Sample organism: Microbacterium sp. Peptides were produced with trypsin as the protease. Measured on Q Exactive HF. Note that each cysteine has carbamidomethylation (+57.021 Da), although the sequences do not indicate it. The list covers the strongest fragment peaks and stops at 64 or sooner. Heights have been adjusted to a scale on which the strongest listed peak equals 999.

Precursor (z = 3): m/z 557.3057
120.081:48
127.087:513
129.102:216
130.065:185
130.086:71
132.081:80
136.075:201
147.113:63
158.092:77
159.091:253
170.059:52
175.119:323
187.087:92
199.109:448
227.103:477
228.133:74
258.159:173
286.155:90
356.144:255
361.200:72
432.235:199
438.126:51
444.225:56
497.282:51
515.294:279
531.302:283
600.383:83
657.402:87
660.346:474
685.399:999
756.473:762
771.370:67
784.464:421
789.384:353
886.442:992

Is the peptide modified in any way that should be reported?
Modifications to report: none.

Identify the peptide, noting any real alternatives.
RTGLSIGVPEEVAWR
Estimated probability: 99%
Runners-up: -

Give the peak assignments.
[(158.09, "b(3)^2+"), (159.09, "Imm-W"), (175.12, "y(1)"), (199.11, "PE-CO internal"), (227.10, "PE internal"), (258.16, "b(2)"), (356.14, "PEE internal"), (361.20, "y(2)"), (432.24, "y(3)"), (497.28, "b(5)-H2O"), (515.29, "b(5)"), (531.30, "y(4)"), (657.40, "a(7)"), (660.35, "y(5)"), (685.40, "b(7)"), (756.47, "a(8)"), (784.46, "b(8)"), (789.38, "y(6)"), (886.44, "y(7)")]